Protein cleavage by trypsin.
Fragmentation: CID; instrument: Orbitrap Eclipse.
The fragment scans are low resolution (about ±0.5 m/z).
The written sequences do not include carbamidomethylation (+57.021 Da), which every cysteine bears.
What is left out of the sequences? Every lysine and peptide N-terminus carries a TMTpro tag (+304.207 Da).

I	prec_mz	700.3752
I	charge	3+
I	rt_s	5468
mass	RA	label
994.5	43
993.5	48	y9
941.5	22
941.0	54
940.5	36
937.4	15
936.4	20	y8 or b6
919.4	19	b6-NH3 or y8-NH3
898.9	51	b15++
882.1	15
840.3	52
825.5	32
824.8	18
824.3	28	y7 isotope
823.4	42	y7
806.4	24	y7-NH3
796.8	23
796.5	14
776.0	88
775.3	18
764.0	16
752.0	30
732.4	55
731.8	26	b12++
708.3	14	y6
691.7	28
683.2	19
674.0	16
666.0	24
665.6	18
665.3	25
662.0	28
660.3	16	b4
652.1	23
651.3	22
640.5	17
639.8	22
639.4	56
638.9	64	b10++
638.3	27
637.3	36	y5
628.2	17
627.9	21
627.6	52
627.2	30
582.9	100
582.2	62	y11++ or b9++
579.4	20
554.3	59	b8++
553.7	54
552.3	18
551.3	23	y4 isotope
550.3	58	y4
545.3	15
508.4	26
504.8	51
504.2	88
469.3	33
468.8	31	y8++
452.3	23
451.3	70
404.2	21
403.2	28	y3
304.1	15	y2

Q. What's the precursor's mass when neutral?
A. The calculation (m/z − 1.00728) × 3 returns 2098.104 Da.

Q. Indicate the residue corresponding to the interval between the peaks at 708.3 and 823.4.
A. That is a gap of 115.1, so it matches aspartate (D) (residue mass 115.0).

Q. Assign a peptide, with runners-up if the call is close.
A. GAQVFEAVGLDASFVER
Probability correct: 99%
Runners-up: none found

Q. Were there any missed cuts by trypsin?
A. Count: 0.

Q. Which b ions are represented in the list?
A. b4, b8, b10, b12 and b15.

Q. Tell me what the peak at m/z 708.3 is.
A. The signal at m/z 708.3 corresponds to y6, namely the last 6 residues (ASFVER), charge 1+.

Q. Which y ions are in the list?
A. y2, y3, y4, y5, y6, y7, y8 and y9.